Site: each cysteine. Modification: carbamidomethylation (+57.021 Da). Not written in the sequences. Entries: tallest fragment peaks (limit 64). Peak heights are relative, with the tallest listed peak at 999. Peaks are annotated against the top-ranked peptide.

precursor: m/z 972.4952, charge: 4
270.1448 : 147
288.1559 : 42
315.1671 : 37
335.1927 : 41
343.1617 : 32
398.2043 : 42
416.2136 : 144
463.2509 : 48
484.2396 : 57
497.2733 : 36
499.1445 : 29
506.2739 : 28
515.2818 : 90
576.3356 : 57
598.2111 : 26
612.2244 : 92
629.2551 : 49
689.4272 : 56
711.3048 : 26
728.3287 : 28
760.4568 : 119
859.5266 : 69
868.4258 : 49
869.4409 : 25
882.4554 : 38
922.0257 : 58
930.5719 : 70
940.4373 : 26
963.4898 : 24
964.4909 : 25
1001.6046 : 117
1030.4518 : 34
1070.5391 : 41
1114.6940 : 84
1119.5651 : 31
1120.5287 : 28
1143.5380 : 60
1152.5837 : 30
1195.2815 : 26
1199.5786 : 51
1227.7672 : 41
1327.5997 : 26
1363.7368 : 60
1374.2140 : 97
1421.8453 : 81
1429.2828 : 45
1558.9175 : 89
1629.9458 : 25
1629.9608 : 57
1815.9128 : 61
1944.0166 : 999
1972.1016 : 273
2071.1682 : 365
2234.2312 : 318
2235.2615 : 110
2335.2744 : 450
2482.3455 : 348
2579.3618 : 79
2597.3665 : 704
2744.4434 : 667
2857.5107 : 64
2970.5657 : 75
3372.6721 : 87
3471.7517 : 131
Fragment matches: 335.1927 -> y3+ +TSK; 463.2509 -> y4+ +Q; 576.3356 -> y5+ +L; 689.4272 -> y6+ +L; 760.4568 -> y7+ +A; 859.5266 -> y8+ +V; 930.5719 -> y9+ +A; 1001.6046 -> y10+ +A; 1114.6940 -> y11+ +L; 1227.7672 -> y12+ +L; 1421.8453 -> y14+ +GH; 1558.9175 -> y15+ +H; 1629.9458 -> y16+ +A; 922.0257 -> y18++ +NV; 1972.1016 -> y19+ +E; 2071.1682 -> y20+ +V; 2234.2312 -> y21+ +Y; 2335.2744 -> y22+ +T; 2482.3455 -> y23+ +F; 2597.3665 -> y24+ +D; 2744.4434 -> y25+ +F; 2857.5107 -> y26+ +L; 1429.2828 -> y26++; 3372.6721 -> y31+; 3471.7517 -> y32+ +V; 288.1559 -> b3+ +TSV; 416.2136 -> b4+ +Q; 515.2818 -> b5+ +V; 1030.4518 -> b10+; 1143.5380 -> b11+ +L; 2579.3618 -> y24-H2O+; 270.1448 -> b3-H2O+; 398.2043 -> b4-H2O+; 497.2733 -> b5-H2O+; 315.1671 -> int. SVQ; 343.1617 -> int. DNL
Putative peptide: TSVQVGDNDNLFDFTYVENVAHGHLLAAVALLQTSK - 99%
Modified residues: none
Molecular formula: C173H268N46O56
Matched intensity: 70%
Bond coverage: 25 of 35
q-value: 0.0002
Organism: Sordaria macrospora
Measured neutral mass: 3885.952 Da
Residues the ladder does not order: T1-V3, G6-N10, N19-V20, G23-H24, T34-K36

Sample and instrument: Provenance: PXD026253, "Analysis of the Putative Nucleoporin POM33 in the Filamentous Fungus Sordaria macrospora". The sample comes from Sordaria macrospora. The sample: material: mycelium; medium: biomalt maize medium (BMM), liquid; time: 3 days growth; extract: anti-TagRFP-T pulldown, in-gel tryptic digest. Digestion of the proteins employed trypsin. These spectra were measured on Q Exactive HF. These are deconvoluted peaks, so an ion of higher charge, the precursor included, can appear at its 1+ m/z.